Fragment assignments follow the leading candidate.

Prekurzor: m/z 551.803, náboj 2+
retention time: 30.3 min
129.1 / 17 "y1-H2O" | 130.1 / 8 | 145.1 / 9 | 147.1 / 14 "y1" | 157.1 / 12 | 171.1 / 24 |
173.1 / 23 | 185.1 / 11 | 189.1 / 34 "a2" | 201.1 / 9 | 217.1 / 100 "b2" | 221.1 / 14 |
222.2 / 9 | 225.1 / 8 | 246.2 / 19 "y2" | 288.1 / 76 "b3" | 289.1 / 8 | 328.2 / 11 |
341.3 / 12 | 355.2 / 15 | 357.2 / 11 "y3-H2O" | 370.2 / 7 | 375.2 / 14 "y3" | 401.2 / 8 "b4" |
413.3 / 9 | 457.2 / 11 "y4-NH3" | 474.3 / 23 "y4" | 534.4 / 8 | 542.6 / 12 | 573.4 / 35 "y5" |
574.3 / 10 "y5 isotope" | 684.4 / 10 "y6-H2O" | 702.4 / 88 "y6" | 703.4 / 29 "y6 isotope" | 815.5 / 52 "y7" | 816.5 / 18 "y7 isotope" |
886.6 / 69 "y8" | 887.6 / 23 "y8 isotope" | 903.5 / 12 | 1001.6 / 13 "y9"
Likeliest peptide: TDALEVVEVK
Match probability: 0.99
Explained intensity: 75%; Bond coverage: 9 of 9; Protein: Cellulosome anchoring protein cohesin region (Ccel_0733, B8I7V5); Residues: 132-141; Observed mass: 1101.591 Da; Specificity: one end was not made by the enzyme; Residues whose order the peaks leave open: none

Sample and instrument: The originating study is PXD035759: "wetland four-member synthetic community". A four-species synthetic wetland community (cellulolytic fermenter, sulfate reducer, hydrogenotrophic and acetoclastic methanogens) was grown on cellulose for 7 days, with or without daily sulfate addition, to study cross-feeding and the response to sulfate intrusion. The digest was prepared with trypsin. Recorded with HCD fragmentation (instrument: LTQ Orbitrap Elite). Expect fragment mass errors of up to 0.5 m/z.